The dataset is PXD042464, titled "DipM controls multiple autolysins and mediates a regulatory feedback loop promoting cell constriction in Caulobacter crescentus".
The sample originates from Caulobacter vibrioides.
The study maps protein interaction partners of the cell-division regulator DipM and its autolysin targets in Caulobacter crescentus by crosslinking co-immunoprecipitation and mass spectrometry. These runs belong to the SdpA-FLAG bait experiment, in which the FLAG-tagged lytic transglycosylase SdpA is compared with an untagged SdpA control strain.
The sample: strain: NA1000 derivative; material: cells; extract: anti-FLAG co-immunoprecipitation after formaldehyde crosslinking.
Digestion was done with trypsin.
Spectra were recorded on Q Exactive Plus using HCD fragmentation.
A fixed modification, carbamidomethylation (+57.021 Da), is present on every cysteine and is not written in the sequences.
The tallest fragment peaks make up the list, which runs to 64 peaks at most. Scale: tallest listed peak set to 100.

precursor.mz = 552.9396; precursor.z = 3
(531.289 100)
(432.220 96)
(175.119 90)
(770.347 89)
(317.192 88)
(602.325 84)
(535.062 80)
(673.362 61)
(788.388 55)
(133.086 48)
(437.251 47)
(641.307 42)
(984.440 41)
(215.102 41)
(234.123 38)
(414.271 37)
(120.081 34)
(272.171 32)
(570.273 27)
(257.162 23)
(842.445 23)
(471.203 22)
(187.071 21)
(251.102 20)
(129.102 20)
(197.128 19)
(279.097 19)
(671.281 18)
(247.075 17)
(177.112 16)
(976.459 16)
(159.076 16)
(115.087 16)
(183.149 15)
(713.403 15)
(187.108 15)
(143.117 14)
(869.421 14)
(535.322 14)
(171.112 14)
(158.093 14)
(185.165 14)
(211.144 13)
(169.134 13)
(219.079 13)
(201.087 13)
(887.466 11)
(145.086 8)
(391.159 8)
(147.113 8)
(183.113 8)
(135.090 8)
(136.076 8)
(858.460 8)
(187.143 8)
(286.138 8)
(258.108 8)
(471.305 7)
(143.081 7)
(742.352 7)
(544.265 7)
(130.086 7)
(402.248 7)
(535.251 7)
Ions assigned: 175.119 is y1, 317.192 is y3, 432.220 is y4, 531.289 is y5, 602.325 is y6, 673.362 is y7, 788.388 is y8, 887.466 is y9, 544.265 is y11^2+, 197.128 is b2, 570.273 is b6, 641.307 is b7, 770.347 is b8, 869.421 is b9, 984.440 is b10, 158.093 is y1-17, 169.134 is a2, 742.352 is a8, 115.087 is int AA-28, 143.081 is int AA, 143.117 is int AV-28, 159.076 is int DA-28, 171.112 is int AV, 187.071 is int DA, 187.108 is int VD-28, 201.087 is int AE, 215.102 is int VD, 258.108 is int DAA, 286.138 is int VDA, 471.203 is int PMGGQ
Top candidate: VPMGGQAEVDAAVDAAR, 0.99
PTMs: none | Chemical formula: C68H113N21O25S | Theoretical neutral mass: 1655.7937 Da | Share of listed intensity explained: 61% | Protein match: Alpha-ketoglutaric semialdehyde dehydrogenase xylA (xylA, A0A0H3C801) | Species: Caulobacter vibrioides